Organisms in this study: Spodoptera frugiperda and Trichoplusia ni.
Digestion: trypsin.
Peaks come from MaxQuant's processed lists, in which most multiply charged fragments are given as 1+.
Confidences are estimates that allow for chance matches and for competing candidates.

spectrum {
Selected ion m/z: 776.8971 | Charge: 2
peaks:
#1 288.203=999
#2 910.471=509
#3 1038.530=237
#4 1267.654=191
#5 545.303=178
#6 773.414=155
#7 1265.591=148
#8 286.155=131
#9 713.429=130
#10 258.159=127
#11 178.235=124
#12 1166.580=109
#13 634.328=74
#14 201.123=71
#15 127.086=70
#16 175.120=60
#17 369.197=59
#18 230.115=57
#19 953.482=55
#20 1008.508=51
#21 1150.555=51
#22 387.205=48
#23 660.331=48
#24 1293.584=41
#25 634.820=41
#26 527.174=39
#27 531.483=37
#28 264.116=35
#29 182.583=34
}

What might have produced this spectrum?
1) VWTQQHLDAADIR	99%

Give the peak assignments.
175.120 -> y1 +R, 288.203 -> y2 +I, 545.303 -> y5 +AAD, 660.331 -> y6 +D, 773.414 -> y7 +L, 910.471 -> y8 +H, 1038.530 -> y9 +Q, 1166.580 -> y10 +Q, 1267.654 -> y11 +T, 634.328 -> y11^2+, 286.155 -> b2 +VW, 387.205 -> b3 +T, 1008.508 -> b8, 1150.555 -> b10 +AA, 1265.591 -> b11 +D, 369.197 -> b3-H2O, 258.159 -> a2, 230.115 -> internal-TQ

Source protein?
Neurogenic locus Notch protein isoform X1 (LOC118262320, A0A9R0DVQ9, Spodoptera frugiperda), residues 1880 to 1892 (shared; other genes: 2).

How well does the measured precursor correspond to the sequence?
Taking 776.8970 as the calculated m/z, the error equals +0.2 ppm.

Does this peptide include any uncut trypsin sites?
There are none.